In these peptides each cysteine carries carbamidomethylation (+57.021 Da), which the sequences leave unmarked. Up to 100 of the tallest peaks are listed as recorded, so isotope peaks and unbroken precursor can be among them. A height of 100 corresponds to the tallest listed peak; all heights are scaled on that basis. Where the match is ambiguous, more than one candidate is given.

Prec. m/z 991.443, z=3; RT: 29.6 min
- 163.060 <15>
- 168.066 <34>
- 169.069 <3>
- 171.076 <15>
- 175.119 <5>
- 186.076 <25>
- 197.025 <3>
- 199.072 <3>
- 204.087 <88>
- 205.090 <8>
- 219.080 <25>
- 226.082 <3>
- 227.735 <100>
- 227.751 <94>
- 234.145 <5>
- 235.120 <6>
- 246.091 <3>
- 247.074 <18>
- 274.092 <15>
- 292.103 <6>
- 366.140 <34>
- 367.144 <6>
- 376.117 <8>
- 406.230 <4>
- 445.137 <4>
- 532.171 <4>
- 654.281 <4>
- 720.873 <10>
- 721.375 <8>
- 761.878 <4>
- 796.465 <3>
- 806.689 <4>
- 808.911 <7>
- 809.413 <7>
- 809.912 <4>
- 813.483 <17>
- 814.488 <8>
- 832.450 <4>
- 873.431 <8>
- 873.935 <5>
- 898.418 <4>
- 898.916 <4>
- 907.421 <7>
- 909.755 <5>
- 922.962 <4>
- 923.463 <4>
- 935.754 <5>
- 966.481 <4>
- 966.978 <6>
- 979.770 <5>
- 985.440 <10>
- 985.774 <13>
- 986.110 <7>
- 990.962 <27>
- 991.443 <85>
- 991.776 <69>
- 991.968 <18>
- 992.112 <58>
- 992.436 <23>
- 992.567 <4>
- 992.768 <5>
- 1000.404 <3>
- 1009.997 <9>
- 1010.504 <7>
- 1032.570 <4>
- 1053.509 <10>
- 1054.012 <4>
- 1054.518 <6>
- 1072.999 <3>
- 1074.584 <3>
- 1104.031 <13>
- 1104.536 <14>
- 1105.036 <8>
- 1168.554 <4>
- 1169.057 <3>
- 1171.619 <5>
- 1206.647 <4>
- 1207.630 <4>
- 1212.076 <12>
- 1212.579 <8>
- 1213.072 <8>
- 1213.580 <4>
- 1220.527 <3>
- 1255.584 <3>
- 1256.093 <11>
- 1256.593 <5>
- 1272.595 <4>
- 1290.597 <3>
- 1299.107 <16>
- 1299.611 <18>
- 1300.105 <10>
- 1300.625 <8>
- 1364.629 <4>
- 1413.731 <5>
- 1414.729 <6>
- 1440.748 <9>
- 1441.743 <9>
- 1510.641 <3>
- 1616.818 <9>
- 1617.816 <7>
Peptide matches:
1. N[+0.9840]MESSSETSSSVSSMPHSSSIANLQTASK (prob. 98%)
Mods: deamidation on N1 | Molecular formula: C117H194N34O52S2 | Bonds covered: 17 of 28 | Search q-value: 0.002 | Order not fixed by the main ion series: N1-M2, S13-M15, P16-H17, S20-I21, A22-Q25, T26-A27, S28-K29
Peak annotations:
y2 234.145
y4 406.230
y8 832.450
y10 1032.570
y12 1206.647
y14 1440.748
y14 2+ 720.873
y17 2+ 873.431
y18 2+ 922.962
y19 2+ 966.481
y20 2+ 1009.997
y21 2+ 1053.509
y22 2+ 1104.031
y23 2+ 1168.554
y24 2+ 1212.076
y25 2+ 1255.584
y26 2+ 1299.107
b2 247.074
b3 376.117
y26-NH3 2+ 1290.597
b4-H2O 445.137
b5-H2O 532.171
a2 219.080
prec-H2O 3+ 985.440
prec 3+ 991.443
y14 2+ iso1 721.375
y17 2+ iso1 873.935
y18 2+ iso1 923.463
y19 2+ iso1 966.978
prec-H2O 3+ iso1 985.774
prec-H2O 3+ iso2 986.110
prec 3+ iso1 991.776
prec 3+ iso2 992.112
y20 2+ iso1 1010.504
y21 2+ iso1 1054.012
y21 2+ iso2 1054.518
y22 2+ iso1 1104.536
y22 2+ iso2 1105.036
y23 2+ iso1 1169.057
y24 2+ iso1 1212.579
y24 2+ iso2 1213.072
y24 2+ iso3 1213.580
y26 2+ iso1 1299.611
y26 2+ iso2 1300.105
y14 iso1 1441.743

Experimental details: Digestion enzyme: trypsin. For these spectra the fragmentation method was HCD.